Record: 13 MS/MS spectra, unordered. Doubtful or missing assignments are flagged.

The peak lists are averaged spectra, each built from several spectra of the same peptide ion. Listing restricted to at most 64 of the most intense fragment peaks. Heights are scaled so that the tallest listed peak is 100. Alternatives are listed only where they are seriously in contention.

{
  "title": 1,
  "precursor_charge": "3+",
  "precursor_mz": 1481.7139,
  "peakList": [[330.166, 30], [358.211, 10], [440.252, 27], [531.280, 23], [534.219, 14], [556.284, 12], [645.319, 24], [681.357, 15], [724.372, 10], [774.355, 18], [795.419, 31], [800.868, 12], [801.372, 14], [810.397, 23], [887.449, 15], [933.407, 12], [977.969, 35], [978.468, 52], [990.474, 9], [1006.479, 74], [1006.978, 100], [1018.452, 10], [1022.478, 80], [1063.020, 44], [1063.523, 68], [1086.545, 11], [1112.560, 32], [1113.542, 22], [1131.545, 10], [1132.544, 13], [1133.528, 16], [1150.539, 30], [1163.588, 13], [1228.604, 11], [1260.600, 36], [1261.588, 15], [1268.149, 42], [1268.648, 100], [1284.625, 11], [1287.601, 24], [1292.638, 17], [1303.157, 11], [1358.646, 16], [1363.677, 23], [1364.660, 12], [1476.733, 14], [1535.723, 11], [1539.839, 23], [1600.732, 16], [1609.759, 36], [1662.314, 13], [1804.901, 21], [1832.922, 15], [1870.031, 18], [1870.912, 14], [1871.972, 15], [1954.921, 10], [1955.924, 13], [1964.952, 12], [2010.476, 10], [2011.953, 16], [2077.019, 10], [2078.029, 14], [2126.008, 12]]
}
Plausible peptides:
1) E(-18.01)VVN(+0.98)YC(+57.02)TEAPFIQTLC(+57.02)PTLVLGPGSINQAHQPDEYLETR, 0.90
Explained intensity: 55%
Peaks accounted for: y18^2 13C = 1006.98, y23^2 13C = 1268.65, y8 = 1022.48, y18^2 = 1006.48, y19^2 13C = 1063.52, y17^2 13C = 978.47, y19^2 = 1063.02, y23^2 = 1268.15, y17^2 = 977.97, y20^2 = 1112.56, y9 = 1150.54, y10 = 1287.60, y6 = 810.40, y11 = 1358.65, y13 = 1600.73, y18 = 2011.95, y5 = 681.36, y13^2 13C = 801.37, y17 13C = 1955.92, y13^2 = 800.87, b38-H2O^2 = 2126.01, y17 = 1954.92, PFI internal = 358.21

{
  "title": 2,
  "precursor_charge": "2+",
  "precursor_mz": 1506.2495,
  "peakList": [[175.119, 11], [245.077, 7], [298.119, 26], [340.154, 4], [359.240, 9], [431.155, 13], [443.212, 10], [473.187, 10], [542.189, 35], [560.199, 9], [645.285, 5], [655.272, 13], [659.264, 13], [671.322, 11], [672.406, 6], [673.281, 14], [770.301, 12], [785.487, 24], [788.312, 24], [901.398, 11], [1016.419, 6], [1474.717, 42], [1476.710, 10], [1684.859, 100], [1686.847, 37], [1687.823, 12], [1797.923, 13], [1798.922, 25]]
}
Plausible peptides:
1) EWEDLDIDVVIPIPETSC(+57.02)DIALEIAR, 0.90
Explained intensity: 83%
Peaks accounted for: y15 = 1684.86, y13 = 1474.72, b4-H2O = 542.19, b2-H2O = 298.12, y16 13C = 1798.92, b6 = 788.31, y7 = 785.49, b5 = 673.28, y16 = 1797.92, WED internal = 431.16, b5-H2O = 655.27, b6-H2O = 770.30, y1 = 175.12, b7 = 901.40, EDLD internal = 473.19, DIDV internal = 443.21, y3 = 359.24, b4 = 560.20, ED internal = 245.08, b8 = 1016.42, y6 = 672.41, a5 = 645.29

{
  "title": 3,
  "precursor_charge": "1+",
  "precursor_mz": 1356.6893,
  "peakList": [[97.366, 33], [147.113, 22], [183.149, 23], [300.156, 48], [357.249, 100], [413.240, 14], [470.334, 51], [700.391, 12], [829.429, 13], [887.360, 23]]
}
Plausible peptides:
1) GEIIDEDDLPIK, 0.99
Explained intensity: 83%
Peaks accounted for: y3 = 357.25, y4 = 470.33, b3 = 300.16, b8 = 887.36, y1 = 147.11, b4 = 413.24, y7 = 829.43, y6 = 700.39

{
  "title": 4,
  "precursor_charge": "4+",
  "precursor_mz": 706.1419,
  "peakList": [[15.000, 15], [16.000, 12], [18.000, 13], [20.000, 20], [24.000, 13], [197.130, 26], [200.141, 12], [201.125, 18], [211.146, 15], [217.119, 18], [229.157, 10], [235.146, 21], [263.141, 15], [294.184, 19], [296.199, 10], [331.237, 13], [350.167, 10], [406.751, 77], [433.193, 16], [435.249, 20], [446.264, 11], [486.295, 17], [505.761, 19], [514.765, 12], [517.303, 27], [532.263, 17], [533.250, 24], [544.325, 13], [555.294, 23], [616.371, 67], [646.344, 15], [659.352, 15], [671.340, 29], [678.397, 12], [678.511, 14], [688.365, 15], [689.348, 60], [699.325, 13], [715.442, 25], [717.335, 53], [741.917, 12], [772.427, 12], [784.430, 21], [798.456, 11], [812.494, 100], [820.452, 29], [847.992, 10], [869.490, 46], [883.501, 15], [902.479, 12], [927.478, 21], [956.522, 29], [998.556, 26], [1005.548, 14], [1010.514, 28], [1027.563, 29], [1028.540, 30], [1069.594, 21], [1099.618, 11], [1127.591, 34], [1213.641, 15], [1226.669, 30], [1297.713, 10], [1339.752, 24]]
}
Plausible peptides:
1) FRDNPSPLTVVLGKDIAGEPVVADLAK, 0.99
Explained intensity: 61%
Peaks accounted for: y8 = 812.49, y8^2 = 406.75, y6 = 616.37, a6 = 689.35, b6 = 717.34, b10 = 1127.59, b11 = 1226.67, b15^2 = 820.45, b9-H2O = 1010.51, y5 = 517.30, y10 = 998.56, PV internal = 197.13, y7 = 715.44, b12 = 1339.75, b4 = 533.25, b10-H2O^2 = 555.29, b8 = 927.48, y11 = 1069.59, b9-H2O^2 = 505.76, y2-NH3 = 201.13, PL internal = 211.15, b19^2 = 1005.55, b6-H2O = 699.33, y3 = 331.24, b9^2 = 514.77, y2-H2O = 200.14, y15^2 = 741.92, y4 = 446.26, y16^2 = 798.46, b6-H2O^2 = 350.17, y13 = 1297.71, PVV internal = 296.20, y17^2 = 847.99

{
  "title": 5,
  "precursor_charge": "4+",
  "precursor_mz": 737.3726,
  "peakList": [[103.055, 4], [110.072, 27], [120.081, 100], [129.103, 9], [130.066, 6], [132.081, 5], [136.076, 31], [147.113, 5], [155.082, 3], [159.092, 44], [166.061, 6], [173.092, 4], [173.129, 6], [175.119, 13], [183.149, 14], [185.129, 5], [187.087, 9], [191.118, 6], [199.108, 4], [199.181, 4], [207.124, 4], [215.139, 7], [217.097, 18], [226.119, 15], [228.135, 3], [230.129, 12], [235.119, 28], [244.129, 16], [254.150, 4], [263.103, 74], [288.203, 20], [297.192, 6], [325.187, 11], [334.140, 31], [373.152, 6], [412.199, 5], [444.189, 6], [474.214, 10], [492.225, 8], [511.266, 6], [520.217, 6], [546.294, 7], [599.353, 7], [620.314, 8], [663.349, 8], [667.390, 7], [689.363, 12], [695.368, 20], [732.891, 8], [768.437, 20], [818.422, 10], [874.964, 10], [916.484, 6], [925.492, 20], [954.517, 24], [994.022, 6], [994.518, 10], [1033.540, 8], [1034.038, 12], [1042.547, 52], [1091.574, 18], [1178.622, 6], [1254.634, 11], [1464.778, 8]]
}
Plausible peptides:
1) FDAWAATVPHTIGN(+0.98)PLYHWTHLELR, 0.99
Explained intensity: 66%
Peaks accounted for: imm(F) = 120.08, b2 = 263.10, imm(W) = 159.09, b3 = 334.14, imm(Y) = 136.08, PH internal = 235.12, imm(H) = 110.07, y7 = 954.52, y6 = 768.44, y2 = 288.20, y8 = 1091.57, AAT internal = 244.13, AAT-H2O internal = 226.12, y1 = 175.12, y17-H2O^2 = 1034.04, y9 = 1254.63, y16^2 = 994.52, y11^2 = 732.89, y11 = 1464.78, a4 = 492.23, y16^3 = 663.35, y8^2 = 546.29, y5 = 667.39, TI internal = 215.14, DAWA internal = 444.19, b4 = 520.22, y20^2 = 1178.62, DAW internal = 373.15, PLYH internal = 511.27, AT internal = 173.09, PH-CO internal = 207.12, AT-H2O internal = 155.08

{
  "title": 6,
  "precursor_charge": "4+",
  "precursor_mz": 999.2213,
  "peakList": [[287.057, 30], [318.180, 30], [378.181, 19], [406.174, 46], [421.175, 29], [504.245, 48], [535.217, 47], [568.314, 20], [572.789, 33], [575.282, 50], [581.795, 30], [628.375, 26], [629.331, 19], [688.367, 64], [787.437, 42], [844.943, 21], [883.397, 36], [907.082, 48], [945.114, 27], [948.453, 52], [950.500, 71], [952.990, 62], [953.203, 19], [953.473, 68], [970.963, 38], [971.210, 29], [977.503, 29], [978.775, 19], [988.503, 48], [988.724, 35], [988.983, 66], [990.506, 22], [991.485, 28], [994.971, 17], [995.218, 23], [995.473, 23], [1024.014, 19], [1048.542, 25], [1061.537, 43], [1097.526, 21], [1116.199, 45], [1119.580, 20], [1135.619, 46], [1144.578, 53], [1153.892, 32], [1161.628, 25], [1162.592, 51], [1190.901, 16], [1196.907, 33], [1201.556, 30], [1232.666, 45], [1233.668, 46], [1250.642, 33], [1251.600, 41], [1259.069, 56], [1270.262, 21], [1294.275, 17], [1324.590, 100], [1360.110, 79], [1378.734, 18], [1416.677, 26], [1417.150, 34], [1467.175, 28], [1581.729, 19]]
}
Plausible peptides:
1) EYLENLNGIYNLRFVSEPDNGIYDAM(+15.99)NKGIEMAQG, 0.45
2) EYLENLNGIYNLRFVSEPDNGIYDAMNKGIEM(+15.99)AQG, 0.15
3) anything else, 0.40
The site of the modification is ambiguous.
Peaks accounted for (best match): y5 = 535.22, y4 = 406.17, b29^3 = 1116.20, b31^3 = 1196.91, b30^3 = 1153.89, y22^2 = 1201.56, parent-NH3^4 13C2 = 995.47, parent-NH3^4 13C = 995.22, parent-NH3^4 = 994.97

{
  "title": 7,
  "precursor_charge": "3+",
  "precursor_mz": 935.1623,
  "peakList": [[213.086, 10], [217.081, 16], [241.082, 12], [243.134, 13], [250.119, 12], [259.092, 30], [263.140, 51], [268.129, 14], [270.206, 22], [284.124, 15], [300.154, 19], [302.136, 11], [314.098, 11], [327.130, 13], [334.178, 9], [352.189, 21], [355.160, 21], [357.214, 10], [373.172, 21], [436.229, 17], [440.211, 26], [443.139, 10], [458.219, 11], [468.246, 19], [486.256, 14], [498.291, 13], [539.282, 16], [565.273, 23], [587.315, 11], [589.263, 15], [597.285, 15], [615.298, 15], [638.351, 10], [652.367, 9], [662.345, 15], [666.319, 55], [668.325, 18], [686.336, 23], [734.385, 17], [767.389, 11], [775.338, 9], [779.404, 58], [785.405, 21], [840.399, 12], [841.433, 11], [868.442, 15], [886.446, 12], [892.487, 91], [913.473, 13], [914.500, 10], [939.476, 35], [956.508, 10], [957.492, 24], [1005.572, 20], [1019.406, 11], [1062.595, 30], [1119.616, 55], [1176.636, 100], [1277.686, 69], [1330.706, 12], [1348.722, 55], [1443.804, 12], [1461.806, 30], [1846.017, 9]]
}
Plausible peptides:
1) ETAALEAVTAPSTVIATGGGIILTEFN(+0.98)R, 0.60
2) ETAALEAVTAPSTVIATGGGIILTEFNR(+0.98), 0.30
The site of the modification is ambiguous.
Peaks accounted for (best match): b10-H2O = 939.48, b10 = 957.49, b7 = 686.34, b4 = 373.17, b8 = 785.41, b4-H2O = 355.16, b5-H2O = 468.25, EAV internal = 300.15, b7-H2O = 668.33, b6-H2O = 597.29, b9-H2O = 868.44, b3-H2O = 284.12, b6 = 615.30, b5 = 486.26, PSTVI internal = 498.29, b9 = 886.45, b8-H2O = 767.39, b3 = 302.14, b2-H2O = 213.09, TAAL internal = 357.21

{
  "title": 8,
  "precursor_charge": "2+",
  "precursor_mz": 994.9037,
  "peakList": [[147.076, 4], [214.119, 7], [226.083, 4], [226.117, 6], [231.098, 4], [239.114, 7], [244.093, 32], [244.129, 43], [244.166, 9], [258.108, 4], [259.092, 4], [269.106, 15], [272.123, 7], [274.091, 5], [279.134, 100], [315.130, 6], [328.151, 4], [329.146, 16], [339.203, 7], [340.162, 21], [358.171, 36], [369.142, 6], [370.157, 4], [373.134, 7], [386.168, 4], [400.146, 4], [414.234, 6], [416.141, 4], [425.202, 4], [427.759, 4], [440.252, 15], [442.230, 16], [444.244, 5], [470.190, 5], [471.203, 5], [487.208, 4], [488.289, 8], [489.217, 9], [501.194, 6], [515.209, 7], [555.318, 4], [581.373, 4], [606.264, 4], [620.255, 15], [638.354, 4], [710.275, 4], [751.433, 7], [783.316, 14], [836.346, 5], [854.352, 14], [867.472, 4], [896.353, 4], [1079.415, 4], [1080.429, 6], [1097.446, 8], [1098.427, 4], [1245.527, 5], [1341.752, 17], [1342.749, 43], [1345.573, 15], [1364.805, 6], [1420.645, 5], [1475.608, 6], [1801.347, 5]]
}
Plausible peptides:
1) GDVNEETFNEAYMMHTT, 0.99
Explained intensity: 39%
Peaks accounted for: a3 = 244.13, y3 = 358.17, y3-H2O = 340.16, DVN internal = 329.15, y11 = 1345.57, y5 = 620.26, y7 = 854.35, y6 = 783.32, y4 = 489.22, y9 = 1097.45, b3 = 272.12, NEE internal = 373.13, b5 = 515.21, y9-NH3 = 1080.43, b4-NH3 = 369.14, NEA internal = 315.13, MMHT internal = 501.19, y7-H2O = 836.35, y4-H2O = 471.20, y9-H2O = 1079.42, MMH internal = 400.15, a5 = 487.21, MHT internal = 370.16, b4 = 386.17

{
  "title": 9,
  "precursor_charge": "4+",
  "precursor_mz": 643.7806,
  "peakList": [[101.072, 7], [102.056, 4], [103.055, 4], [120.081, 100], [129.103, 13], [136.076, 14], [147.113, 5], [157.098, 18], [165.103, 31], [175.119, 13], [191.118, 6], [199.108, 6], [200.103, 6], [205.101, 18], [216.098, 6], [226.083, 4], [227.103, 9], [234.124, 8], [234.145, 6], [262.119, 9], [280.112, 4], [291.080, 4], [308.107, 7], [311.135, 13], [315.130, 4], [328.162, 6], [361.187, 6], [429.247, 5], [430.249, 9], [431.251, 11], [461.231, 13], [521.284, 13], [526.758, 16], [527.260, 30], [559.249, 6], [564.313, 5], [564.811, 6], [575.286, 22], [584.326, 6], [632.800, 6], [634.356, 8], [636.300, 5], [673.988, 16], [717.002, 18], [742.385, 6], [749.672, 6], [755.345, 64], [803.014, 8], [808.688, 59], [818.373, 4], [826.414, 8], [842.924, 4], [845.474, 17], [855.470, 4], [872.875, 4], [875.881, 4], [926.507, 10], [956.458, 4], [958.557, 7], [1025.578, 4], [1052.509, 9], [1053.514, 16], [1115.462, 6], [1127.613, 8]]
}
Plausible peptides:
1) FC(+57.02)DELRDQN(+0.98)EDIDREDFAQR, 0.90
Explained intensity: 24%
Peaks accounted for: imm(F) = 120.08, y9^2 = 575.29, y1 = 175.12, y4 = 521.28, y7^2 = 461.23, imm(Q) = 101.07, b2 = 308.11, y10^2 = 632.80, imm(E) = 102.06, a2 = 280.11

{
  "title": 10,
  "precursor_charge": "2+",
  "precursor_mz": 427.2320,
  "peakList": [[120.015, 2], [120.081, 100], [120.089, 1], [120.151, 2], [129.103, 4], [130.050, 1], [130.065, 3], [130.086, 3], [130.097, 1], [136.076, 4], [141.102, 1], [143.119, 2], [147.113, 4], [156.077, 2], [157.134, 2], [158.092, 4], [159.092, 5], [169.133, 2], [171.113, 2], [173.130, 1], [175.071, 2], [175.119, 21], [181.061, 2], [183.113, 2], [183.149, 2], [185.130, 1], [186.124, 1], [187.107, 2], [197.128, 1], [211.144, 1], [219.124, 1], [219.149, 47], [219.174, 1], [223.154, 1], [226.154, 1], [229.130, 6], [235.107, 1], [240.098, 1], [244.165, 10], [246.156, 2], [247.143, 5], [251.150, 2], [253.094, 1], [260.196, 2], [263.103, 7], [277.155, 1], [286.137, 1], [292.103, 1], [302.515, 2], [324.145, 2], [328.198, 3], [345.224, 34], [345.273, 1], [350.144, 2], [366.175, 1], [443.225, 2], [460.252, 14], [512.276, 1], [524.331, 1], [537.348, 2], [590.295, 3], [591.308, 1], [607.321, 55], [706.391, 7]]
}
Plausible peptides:
1) FVFDVAR, 0.99
Explained intensity: 79%
Peaks accounted for: imm(F) = 120.08, y5 = 607.32, a2 = 219.15, y3 = 345.22, y1 = 175.12, y4 = 460.25, FD internal = 263.10, y6 = 706.39, b2-H2O = 229.13, b2 = 247.14, y1-NH3 = 158.09, b5-H2O = 590.30, y3-NH3 = 328.20, y4-NH3 = 443.23, y2 = 246.16, VA internal = 171.11, VA-CO internal = 143.12, FD-CO internal = 235.11, DVA internal = 286.14, b5-H2O 13C = 591.31

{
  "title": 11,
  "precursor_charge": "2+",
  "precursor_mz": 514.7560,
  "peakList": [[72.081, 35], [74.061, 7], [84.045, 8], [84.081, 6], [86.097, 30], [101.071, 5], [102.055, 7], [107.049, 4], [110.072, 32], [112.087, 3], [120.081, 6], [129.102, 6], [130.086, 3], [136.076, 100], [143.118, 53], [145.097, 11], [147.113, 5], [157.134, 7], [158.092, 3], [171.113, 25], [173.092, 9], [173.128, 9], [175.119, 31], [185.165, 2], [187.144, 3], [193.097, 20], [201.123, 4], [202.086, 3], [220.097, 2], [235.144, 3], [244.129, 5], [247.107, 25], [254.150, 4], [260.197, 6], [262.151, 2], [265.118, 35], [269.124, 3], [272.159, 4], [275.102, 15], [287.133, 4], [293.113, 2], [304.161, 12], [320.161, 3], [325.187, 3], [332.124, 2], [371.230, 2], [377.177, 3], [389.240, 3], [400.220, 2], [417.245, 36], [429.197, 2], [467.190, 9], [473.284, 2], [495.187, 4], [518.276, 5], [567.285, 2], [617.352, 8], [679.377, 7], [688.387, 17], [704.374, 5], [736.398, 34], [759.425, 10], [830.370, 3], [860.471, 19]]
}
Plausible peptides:
1) EYGYVIER, 0.99
Explained intensity: 50%
Peaks accounted for: imm(Y) = 136.08, y3 = 417.25, a2 = 265.12, imm(V) = 72.08, y6 = 736.40, y1 = 175.12, imm(L/I) = 86.10, b2-H2O = 275.10, y2 = 304.16, imm(E-H2O) = 84.05, y5 = 679.38, a1 = 102.06, b4-H2O = 495.19, y2-NH3 = 287.13, GYV internal = 320.16, y1-NH3 = 158.09, imm(R-NH3) = 112.09, y3-NH3 = 400.22, b2 = 293.11, b3-H2O = 332.12

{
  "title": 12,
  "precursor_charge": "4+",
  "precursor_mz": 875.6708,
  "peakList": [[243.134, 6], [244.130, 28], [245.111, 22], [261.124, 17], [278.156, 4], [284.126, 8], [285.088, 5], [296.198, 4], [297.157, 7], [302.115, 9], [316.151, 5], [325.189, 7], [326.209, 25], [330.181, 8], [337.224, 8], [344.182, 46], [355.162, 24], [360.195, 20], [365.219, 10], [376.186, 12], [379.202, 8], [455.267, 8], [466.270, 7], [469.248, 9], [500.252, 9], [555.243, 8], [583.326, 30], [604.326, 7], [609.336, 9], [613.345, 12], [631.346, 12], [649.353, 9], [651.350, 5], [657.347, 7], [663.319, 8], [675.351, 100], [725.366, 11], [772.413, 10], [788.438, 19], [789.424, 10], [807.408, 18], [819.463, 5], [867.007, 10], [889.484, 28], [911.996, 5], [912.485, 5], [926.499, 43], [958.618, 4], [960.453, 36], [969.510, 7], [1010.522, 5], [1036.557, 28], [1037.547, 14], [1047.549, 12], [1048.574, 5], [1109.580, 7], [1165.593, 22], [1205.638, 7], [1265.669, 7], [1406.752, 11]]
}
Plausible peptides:
1) FSLSTLPAADFPN(+0.98)LDDWQSEVEFTLPQATMK, 0.90
Explained intensity: 38%
Peaks accounted for: y6 = 675.35, y8 = 889.48, y9 = 1036.56, PAAD internal = 355.16, y10 = 1165.59, y7 = 788.44, y2-NH3 = 261.12, y9 13C = 1037.55, VEF internal = 376.19, b6-H2O = 631.35, b6 = 649.35, b3-H2O = 330.18, y3 = 379.20, PQA internal = 297.16, y6-H2O = 657.35, SEV internal = 316.15, y2 = 278.16

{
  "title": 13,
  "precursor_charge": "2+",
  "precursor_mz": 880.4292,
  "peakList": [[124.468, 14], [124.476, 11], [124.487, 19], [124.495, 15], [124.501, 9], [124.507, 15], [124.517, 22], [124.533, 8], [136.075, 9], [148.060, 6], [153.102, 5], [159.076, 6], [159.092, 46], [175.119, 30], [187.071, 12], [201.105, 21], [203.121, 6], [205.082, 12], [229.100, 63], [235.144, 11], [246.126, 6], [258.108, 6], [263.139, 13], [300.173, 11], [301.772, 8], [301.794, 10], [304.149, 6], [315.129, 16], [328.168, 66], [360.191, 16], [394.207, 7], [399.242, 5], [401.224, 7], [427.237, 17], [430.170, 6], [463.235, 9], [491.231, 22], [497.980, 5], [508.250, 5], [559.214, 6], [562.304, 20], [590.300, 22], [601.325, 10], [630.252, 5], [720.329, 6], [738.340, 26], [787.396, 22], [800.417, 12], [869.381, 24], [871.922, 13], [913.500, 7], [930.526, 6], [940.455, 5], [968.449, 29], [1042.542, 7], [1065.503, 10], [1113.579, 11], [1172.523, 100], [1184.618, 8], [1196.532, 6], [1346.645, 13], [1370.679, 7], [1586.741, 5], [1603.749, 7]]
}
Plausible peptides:
1) GEWGEAAEINWVSRR, 0.90
Explained intensity: 23%
Peaks accounted for: imm(W) = 159.09, y1 = 175.12, y13^2 = 787.40, parent-NH3^2 = 871.92, b2 = 187.07, y6-NH3 = 800.42, y9-NH3 = 1113.58, y10^2 = 601.33, y10-NH3 = 1184.62, y7-NH3 = 913.50, y3-NH3 = 401.22, y12-NH3 = 1370.68, y8-NH3 = 1042.54, b4 = 430.17, b5 = 559.21, GEA internal = 258.11, a2 = 159.08, y7 = 930.53, b6 = 630.25

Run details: The sample was obtained from Escherichia coli. Peptides were fragmented with HCD.